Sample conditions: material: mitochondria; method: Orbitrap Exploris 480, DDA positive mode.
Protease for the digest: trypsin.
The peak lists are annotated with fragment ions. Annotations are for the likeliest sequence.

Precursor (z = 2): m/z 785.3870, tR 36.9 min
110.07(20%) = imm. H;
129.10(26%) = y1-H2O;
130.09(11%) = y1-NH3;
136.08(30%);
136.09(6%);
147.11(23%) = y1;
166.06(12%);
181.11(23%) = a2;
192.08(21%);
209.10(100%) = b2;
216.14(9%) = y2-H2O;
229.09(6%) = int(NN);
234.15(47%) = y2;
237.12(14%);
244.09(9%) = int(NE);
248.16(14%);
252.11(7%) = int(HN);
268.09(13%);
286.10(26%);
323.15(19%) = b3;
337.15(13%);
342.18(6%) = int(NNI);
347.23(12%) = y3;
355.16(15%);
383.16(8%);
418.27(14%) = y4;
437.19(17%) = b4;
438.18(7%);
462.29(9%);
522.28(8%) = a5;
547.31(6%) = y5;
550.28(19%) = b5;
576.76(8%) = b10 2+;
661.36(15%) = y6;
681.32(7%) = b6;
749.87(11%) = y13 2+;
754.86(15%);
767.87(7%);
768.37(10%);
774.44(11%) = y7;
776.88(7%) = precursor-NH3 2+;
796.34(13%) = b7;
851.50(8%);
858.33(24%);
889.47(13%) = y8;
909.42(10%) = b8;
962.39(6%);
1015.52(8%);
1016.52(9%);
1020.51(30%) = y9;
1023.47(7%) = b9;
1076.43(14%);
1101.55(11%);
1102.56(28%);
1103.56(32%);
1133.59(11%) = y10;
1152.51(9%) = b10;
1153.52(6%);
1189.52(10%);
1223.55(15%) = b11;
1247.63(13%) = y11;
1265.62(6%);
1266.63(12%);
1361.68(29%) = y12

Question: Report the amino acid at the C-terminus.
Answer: Lysine (K).

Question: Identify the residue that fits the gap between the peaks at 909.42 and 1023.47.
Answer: The spacing of 114.05 matches asparagine (N), whose residue mass is 114.04.

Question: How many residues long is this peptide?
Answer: The peptide is 14 residues long.

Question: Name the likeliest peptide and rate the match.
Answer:
- AHNNIMDINEAISK (almost certain, 99%)

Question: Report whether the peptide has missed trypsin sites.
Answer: There are none.

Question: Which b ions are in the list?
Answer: b2, b3, b4, b5, b6, b7, b8, b9, b10 and b11.

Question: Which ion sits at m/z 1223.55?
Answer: Peak at m/z 1223.55, assigned b11: the first 11 residues (AHNNIMDINEA), charge 1+.